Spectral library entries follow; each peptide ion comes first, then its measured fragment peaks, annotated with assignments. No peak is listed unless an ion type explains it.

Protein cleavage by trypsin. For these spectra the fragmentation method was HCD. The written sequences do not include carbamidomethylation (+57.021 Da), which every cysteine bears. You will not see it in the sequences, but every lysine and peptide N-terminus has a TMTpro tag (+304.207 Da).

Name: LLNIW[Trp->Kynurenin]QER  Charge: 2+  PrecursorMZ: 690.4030
175.119 [100] (y1+)
645.426 [89] (b3+)
605.268 [87] (y4-NH3+)
418.299 [65] (b1+)
962.506 [40] (y7+)
531.383 [33] (b2+)
758.511 [33] (b4+)
305.215 [27] (intact tag)
390.304 [26] (a1+)
622.295 [20] (y4+)
849.421 [19] (y6+)
304.163 [16] (y2+)
158.093 [16] (y1-NH3+)
832.396 [16] (y6-NH3+)
735.380 [15] (y5+)
432.221 [15] (y3+)
948.587 [15] (b5+)
112.087 [11] (imm(R-NH3))
730.514 [11] (a4+)
415.194 [11] (y3-NH3+)
341.219 [11] (internal-LNI)
287.135 [9] (y2-NH3+)
681.891 [8] (p-NH3++)
101.071 [7] (imm(Q))
681.396 [6] (p-H2O++)
ID confidence: 90%